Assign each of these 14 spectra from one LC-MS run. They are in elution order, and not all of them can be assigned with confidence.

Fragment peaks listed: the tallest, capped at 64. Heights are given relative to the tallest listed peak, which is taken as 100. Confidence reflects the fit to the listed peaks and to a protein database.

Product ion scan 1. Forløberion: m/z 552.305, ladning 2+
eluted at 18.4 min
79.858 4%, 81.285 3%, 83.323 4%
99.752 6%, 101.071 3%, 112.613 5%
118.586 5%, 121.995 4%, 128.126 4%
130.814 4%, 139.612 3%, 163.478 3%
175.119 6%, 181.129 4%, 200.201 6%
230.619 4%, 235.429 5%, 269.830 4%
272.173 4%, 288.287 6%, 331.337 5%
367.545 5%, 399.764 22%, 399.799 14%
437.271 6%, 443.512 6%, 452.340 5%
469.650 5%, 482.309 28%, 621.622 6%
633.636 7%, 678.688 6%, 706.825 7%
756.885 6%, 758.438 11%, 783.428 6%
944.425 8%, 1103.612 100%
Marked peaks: 175.119 y1 +R | 272.173 y2 +P | 482.309 y4 +PL | 758.438 y6-NH3 | 1103.612 parent | 101.071 immonium Q
Top candidate: AEQHRPLPR 90%
Elemental formula: C47H78N18O13
Calculated monoisotopic mass: 1102.5996 Da
Share of listed intensity explained: 45%
Source protein: Putative rna binding motif protein 4,lark (G4V7B4)
Observed mass: 1102.595 Da

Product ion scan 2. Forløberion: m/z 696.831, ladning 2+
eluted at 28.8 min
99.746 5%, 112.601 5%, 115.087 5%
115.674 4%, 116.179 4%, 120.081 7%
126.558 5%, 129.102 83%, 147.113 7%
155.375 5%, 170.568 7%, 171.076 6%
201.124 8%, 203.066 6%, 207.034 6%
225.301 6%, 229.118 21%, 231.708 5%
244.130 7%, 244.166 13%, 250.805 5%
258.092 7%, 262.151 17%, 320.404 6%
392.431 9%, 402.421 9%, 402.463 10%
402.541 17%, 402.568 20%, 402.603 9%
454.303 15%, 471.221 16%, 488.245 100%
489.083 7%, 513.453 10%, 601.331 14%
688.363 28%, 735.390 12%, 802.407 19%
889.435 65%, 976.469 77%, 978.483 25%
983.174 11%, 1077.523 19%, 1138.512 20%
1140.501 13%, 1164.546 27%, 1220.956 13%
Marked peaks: 262.151 y2 +SR | 488.245 y4 +PE | 601.331 y5 +L | 688.363 y6 +S | 802.407 y7 +N | 889.435 y8 +S | 976.469 y9 +S | 1077.523 y10 +T | 1164.546 y11 +S | 229.118 b2 +LD | 471.221 y4-NH3 | 201.124 a2 | 203.066 internal DS
Top candidate: LDSTSSNSLPESR 99%
Elemental formula: C55H93N17O25
Calculated monoisotopic mass: 1391.6529 Da
Share of listed intensity explained: 51%
Source protein: Putative polypyrimidine tract binding protein (G4VRP8)
Observed mass: 1391.647 Da

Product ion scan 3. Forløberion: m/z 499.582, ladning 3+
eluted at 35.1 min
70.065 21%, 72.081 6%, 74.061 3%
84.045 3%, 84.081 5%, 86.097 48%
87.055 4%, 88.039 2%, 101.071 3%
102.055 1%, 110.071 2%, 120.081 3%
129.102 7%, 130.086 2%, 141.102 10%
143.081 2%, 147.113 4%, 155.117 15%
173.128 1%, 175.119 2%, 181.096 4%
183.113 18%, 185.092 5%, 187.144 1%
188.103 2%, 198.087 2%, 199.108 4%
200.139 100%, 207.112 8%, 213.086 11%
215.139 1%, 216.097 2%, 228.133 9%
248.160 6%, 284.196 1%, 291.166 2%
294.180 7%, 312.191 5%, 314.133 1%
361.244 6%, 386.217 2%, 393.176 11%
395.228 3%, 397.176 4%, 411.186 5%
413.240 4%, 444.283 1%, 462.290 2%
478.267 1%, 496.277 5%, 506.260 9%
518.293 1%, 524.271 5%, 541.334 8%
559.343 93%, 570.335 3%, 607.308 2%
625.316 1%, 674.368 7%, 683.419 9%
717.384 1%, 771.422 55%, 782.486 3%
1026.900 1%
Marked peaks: 147.113 y1 +K | 74.061 y1²⁺ | 291.166 y3 +SG | 518.293 y5 +NI | 717.384 y7 +AQ | 524.271 y11²⁺ | 129.102 y1-H2O | 130.086 y1-NH3 | 207.112 a2 | 84.045 immonium Q-NH3 | 84.081 immonium K-NH3 | 86.097 immonium L/I | 87.055 immonium N | 101.071 immonium Q | 120.081 immonium F
Top candidate: SFNTAASTAQNISGK 90%
Elemental formula: C62H101N19O24
Calculated monoisotopic mass: 1495.7267 Da
Share of listed intensity explained: 17%
Source protein: Putative synapsin (A0A3Q0KL50)
Observed mass: 1495.724 Da
Probably co-isolated: NIPDPTITK [z=2] - 228.133 b2 | 248.160 y2 | 361.244 y3 | 462.290 y4 | 559.343 y5 | 674.368 y6 | 771.422 y7

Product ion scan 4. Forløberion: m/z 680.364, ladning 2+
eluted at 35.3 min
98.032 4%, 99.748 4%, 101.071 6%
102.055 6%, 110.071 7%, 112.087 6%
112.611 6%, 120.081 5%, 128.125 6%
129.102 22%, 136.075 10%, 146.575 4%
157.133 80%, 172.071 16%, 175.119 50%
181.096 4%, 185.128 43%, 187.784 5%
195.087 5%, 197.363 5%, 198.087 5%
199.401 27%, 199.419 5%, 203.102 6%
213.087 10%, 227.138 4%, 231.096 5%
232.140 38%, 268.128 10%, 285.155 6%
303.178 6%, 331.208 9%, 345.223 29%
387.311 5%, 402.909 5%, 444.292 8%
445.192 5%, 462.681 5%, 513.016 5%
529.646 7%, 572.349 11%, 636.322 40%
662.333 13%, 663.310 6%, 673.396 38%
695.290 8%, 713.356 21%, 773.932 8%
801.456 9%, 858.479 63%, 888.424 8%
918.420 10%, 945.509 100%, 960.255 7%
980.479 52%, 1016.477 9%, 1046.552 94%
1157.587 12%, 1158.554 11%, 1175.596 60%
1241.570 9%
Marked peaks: 175.119 y1 +R | 232.140 y2 +G | 345.223 y3 +L | 444.292 y4 +V | 572.349 y5 +Q | 673.396 y6 +T | 801.456 y7 +Q | 858.479 y8 +G | 945.509 y9 +S | 1046.552 y10 +T | 1175.596 y11 +E | 185.128 b2 +AL | 1157.587 y11-H2O | 157.133 a2 | 203.102 internal ET-CO | 213.087 internal ET-H2O | 231.096 internal ET | 101.071 immonium Q | 102.055 immonium E | 112.087 immonium R-NH3
Top candidate: ALETSGQTQVLGR 99%
Elemental formula: C56H98N18O21
Calculated monoisotopic mass: 1358.7154 Da
Share of listed intensity explained: 62%
Observed mass: 1358.713 Da

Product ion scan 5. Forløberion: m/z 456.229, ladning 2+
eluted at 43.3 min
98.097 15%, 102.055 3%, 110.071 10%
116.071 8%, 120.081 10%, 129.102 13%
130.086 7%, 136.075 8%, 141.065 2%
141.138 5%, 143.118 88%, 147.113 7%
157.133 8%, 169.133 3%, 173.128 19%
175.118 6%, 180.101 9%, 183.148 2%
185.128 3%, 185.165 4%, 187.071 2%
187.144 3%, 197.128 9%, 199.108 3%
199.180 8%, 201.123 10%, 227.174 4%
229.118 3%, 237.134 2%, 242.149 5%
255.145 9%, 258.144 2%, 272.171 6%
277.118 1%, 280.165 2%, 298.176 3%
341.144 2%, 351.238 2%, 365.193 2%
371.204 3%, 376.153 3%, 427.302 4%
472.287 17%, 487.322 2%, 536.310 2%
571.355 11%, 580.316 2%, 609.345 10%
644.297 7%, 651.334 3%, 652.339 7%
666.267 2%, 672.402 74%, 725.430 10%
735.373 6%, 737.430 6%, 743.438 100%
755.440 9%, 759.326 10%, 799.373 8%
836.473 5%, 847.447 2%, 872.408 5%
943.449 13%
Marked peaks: 147.113 y1 +K | 536.310 y4 +LFE | 651.334 y5 +D | 376.153 b3 +LM(ox)D | 129.102 y1-H2O | 130.086 y1-NH3 | 258.144 y2-H2O | 197.128 b2-CH4SO | 102.055 immonium E | 120.081 immonium F
Top candidate: LM(ox)DLFEK 90%
Elemental formula: C41H66N8O13S
Calculated monoisotopic mass: 910.4470 Da
Share of listed intensity explained: 9%
Source protein: Rab GDP dissociation inhibitor (G4VC26)
Observed mass: 910.443 Da

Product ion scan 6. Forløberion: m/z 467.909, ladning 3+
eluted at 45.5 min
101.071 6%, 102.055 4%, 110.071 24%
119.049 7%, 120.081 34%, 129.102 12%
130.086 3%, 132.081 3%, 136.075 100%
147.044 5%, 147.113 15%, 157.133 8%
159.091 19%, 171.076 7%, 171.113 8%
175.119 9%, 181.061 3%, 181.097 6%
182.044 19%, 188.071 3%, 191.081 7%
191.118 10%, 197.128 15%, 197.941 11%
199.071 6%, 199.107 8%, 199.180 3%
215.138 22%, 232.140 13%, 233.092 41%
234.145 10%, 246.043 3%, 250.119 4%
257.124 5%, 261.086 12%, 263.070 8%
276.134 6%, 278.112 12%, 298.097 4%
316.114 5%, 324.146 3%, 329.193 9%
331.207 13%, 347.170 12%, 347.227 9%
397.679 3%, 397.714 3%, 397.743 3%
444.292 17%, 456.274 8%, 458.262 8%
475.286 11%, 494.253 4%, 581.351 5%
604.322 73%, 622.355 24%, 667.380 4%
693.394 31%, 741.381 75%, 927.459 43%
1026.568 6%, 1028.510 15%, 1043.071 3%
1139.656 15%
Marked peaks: 175.119 y1 +R | 232.140 y2 +G | 329.193 y3 +P | 456.274 y8²⁺ | 1026.568 y9 +D | 1139.656 y10 +I | 263.070 b2 +DM(ox) | 581.351 y5-NH3 | 199.071 b2-CH4SO | 102.055 immonium E
Top candidate: DM(ox)IDEALLRPGR 90%
Elemental formula: C58H100N18O20S
Calculated monoisotopic mass: 1400.7082 Da
Share of listed intensity explained: 9%
Source protein: Vesicle-fusing ATPase (G4VMW9)
Observed mass: 1400.705 Da
Probably co-isolated: YNPTWHC(cam)IVGR [z=3] - 278.112 b2 | 331.207 y3 | 444.292 y4 | 604.322 y5 | 741.381 y6 | 927.459 y7 | 1028.510 y8

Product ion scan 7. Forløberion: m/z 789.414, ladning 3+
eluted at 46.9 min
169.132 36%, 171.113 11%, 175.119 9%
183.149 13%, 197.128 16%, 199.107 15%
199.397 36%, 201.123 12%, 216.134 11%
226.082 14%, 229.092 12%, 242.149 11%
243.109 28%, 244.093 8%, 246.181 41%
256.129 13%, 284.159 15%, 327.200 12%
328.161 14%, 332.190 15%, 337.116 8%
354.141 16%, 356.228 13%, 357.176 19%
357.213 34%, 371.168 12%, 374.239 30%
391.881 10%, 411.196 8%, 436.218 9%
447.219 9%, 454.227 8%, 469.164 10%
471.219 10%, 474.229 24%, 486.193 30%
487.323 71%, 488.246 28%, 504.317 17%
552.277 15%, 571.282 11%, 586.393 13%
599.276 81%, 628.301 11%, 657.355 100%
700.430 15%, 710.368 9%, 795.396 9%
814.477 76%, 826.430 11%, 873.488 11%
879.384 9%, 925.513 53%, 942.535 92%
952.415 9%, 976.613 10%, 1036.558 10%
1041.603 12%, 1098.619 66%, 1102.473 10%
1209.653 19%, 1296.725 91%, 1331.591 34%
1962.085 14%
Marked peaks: 246.181 y2 +VK | 374.239 y3 +Q | 487.323 y4 +I | 586.393 y5 +V | 700.430 y6 +N | 814.477 y7 +N | 942.535 y8 +Q | 1041.603 y9 +V | 1098.619 y10 +G | 1296.725 y12 +PT | 357.176 b3 +LDQ | 471.219 b4 +N | 599.276 b5 +Q | 795.396 b7 +PV | 356.228 y3-H2O | 357.213 y3-NH3 | 925.513 y8-NH3 | 201.123 a2 | 571.282 a5 | 169.132 internal PV-CO | 171.113 internal PT-CO | 197.128 internal PV | 199.107 internal PT | 229.092 internal NN | 242.149 internal IQ | 243.109 internal QN | 244.093 internal DQ | 256.129 internal PTG | 284.159 internal PVS | 327.200 internal NVI | 328.161 internal NNV | 371.168 internal QNQ | 486.193 internal DQNQ
Top candidate: LDQNQPVSTSPTGVQNNVIQVK 99%
Elemental formula: C100H168N30O36
Calculated monoisotopic mass: 2365.2238 Da
Share of listed intensity explained: 65%
Observed mass: 2365.220 Da

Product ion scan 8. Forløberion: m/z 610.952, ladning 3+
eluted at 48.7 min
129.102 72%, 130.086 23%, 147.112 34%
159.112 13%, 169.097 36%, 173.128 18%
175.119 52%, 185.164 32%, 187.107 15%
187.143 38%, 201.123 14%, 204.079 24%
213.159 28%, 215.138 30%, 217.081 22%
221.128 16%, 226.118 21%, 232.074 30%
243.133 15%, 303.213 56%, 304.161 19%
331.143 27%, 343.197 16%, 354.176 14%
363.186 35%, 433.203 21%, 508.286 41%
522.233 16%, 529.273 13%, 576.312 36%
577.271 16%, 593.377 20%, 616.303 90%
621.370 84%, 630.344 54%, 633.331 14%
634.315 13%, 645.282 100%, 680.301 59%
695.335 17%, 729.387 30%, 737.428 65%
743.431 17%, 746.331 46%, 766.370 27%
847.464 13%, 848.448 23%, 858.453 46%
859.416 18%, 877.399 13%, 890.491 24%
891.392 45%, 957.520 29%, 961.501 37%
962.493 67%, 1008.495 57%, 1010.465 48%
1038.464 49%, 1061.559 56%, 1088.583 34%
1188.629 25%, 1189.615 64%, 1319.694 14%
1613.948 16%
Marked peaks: 175.119 y1 +R | 522.233 y4 +AEM(ox) | 680.301 y6 +SA | 577.271 y15³⁺ | 891.392 b8 | 1038.464 b9 +F | 529.273 y5-CH4SO | 616.303 y6-CH4SO | 729.387 y7-CH4SO | 221.128 a2 | 1010.465 a9
Top candidate: TFDREGQGFISAAEM(ox)R 90%
Elemental formula: C77H119N23O27S
Calculated monoisotopic mass: 1829.8366 Da
Share of listed intensity explained: 20%
Observed mass: 1829.834 Da
Probably co-isolated: KGVNLPGAHVDLPAVSEK [z=3] - 147.112 y1 | 363.186 y3 | 630.344 y6 | 737.428 b8 | 743.431 y7 | 858.453 y8 | 957.520 y9 | 1088.583 b11 | 1319.694 y13

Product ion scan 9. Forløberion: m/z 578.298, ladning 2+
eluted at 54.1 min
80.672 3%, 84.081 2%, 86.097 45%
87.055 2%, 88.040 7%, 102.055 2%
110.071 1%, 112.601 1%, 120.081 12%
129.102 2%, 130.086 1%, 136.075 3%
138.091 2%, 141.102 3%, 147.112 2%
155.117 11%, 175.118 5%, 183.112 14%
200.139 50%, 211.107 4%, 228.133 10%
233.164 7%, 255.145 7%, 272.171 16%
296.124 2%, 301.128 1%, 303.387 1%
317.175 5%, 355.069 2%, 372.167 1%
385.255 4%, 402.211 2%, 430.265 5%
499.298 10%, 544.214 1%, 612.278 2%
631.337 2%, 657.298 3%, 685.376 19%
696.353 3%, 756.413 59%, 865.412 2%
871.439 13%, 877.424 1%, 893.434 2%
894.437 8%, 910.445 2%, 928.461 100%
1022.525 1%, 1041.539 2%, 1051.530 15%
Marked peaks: 175.118 y1 +R | 272.171 y2 +P | 385.255 y3 +I | 499.298 y4 +N | 685.376 y5 +W | 756.413 y6 +A | 871.439 y7 +D | 928.461 y8 +G | 1041.539 y9 +L | 228.133 b2 +NL | 657.298 b6 | 255.145 y2-NH3 | 910.445 y8-H2O | 211.107 b2-NH3 | 87.055 a1 | 200.139 a2 | 301.128 internal WN | 372.167 internal AWN | 86.097 immonium L/I | 88.040 immonium D
Top candidate: NLGDAWNIPR 99%
Elemental formula: C51H78N16O15
Calculated monoisotopic mass: 1154.5833 Da
Share of listed intensity explained: 75%
Observed mass: 1154.581 Da

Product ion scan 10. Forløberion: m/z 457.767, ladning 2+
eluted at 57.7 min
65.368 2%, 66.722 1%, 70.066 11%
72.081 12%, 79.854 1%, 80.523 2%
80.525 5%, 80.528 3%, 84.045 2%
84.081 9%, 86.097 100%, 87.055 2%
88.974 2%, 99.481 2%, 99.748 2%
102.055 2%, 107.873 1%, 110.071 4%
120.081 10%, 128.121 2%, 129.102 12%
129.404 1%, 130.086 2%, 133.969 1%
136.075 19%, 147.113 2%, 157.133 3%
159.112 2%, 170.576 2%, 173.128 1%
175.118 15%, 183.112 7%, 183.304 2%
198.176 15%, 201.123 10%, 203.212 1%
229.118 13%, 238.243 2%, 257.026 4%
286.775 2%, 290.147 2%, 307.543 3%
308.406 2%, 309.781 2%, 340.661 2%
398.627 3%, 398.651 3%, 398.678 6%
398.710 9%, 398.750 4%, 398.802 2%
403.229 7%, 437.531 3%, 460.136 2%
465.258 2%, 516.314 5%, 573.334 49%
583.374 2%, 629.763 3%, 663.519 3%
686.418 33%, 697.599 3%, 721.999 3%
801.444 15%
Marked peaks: 175.118 y1 +R | 290.147 y2 +D | 403.229 y3 +L | 516.314 y4 +L | 573.334 y5 +G | 686.418 y6 +I | 801.444 y7 +D | 229.118 b2 +LD | 201.123 a2 | 86.097 immonium L/I
Top candidate: LDIGLLDR 99%
Elemental formula: C40H71N11O13
Calculated monoisotopic mass: 913.5233 Da
Share of listed intensity explained: 54%
Source protein: Exportin-1 (A0A3Q0KKU4)
Observed mass: 913.519 Da

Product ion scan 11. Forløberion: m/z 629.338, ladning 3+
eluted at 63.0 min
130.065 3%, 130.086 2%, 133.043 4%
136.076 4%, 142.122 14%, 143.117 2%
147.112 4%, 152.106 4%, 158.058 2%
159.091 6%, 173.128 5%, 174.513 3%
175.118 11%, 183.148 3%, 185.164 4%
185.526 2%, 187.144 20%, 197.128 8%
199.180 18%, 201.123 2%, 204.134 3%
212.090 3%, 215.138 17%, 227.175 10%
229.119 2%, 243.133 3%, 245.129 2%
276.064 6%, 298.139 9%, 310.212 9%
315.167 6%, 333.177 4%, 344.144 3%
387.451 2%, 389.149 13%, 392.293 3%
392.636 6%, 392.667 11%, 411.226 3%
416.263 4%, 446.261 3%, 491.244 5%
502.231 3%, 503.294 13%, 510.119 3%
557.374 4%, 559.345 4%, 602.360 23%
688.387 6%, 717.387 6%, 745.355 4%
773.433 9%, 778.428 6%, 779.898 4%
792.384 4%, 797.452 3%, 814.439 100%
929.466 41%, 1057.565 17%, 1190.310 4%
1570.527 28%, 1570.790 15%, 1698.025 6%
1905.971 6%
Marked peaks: 175.118 y1 +R | 416.263 y3 +IQ | 503.294 y4 +S | 602.360 y5 +V | 717.387 y6 +D | 814.439 y7 +P | 929.466 y8 +D | 1057.565 y9 +K | 779.898 y13²⁺ | 215.138 b2 +LT | 197.128 b2-H2O | 310.212 b3-H2O | 187.144 a2 | 173.128 internal SI-CO | 199.180 internal IL-CO | 201.123 internal SI | 227.175 internal IL | 229.119 internal LD | 276.064 internal DC(cam) | 389.149 internal LDC(cam) | 502.231 internal ILDC(cam) | 133.043 immonium C(cam)
Top candidate: LTILDC(cam)LKDPDVSIQR 99%
Elemental formula: C81H140N22O27S
Calculated monoisotopic mass: 1884.9979 Da
Share of listed intensity explained: 60%
Observed mass: 1884.992 Da

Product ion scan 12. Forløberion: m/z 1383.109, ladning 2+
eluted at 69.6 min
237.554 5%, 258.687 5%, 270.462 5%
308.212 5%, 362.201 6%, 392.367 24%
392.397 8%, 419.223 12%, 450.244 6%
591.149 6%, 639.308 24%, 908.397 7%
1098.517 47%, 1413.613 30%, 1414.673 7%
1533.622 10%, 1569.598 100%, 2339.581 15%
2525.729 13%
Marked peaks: 362.201 y4 | 419.223 y5 +G | 639.308 y7 +GY | 1098.517 y11 | 1413.613 y14 +GEE
Top candidate: VGWSTEDTDFTLGEEPQSFGYGGTGK 60%
Observed mass: 2764.203 Da

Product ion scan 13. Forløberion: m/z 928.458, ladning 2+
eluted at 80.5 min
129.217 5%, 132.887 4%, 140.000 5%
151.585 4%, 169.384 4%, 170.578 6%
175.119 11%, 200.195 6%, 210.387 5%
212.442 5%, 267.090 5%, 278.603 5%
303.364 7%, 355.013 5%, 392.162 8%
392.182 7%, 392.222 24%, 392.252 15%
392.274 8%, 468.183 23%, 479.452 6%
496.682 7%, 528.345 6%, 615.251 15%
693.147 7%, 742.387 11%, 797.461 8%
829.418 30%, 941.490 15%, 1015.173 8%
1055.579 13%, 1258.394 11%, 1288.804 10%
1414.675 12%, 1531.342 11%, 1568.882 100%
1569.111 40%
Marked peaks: 175.119 y1 +R | 742.387 y6 | 829.418 y7 +S | 1055.579 y9 +LL | 468.183 b5 | 615.251 b6 +F
Top candidate: (pyro)-QGGNQFWLLSPNNEIR 90%
Elemental formula: C83H122N24O25
Calculated monoisotopic mass: 1854.9013 Da
Share of listed intensity explained: 22%
Source protein: Polypeptide N-acetylgalactosaminyltransferase (A0A3Q0KBU6)
Observed mass: 1854.901 Da

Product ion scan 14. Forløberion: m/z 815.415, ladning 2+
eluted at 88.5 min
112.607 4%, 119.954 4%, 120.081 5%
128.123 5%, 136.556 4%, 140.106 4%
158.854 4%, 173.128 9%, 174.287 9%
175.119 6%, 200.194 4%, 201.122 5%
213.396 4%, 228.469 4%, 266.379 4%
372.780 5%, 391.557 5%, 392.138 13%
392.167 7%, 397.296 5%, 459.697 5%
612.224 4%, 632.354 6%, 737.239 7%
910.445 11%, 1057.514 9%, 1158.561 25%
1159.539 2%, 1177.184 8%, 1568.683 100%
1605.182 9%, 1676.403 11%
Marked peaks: 175.119 y1 +R | 632.354 y5 | 910.445 y7 +YD | 1057.514 y8 +F | 1158.561 y9 +T | 201.122 b2 +SL | 173.128 a2 | 120.081 immonium F
Top candidate: SLTGLTFYDWLTGR 90%
Elemental formula: C76H112N18O22
Calculated monoisotopic mass: 1628.8199 Da
Share of listed intensity explained: 25%
Source protein: Beta'-coat protein (A0A3Q0KCM5)
Observed mass: 1628.815 Da

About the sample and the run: Source organism: Schistosoma mansoni. Experimental condition: material: esophageal fragment of adult worm; time: adult, 45 days after mouse infection. Protein cleavage by trypsin. The instrument used was Q Exactive HF.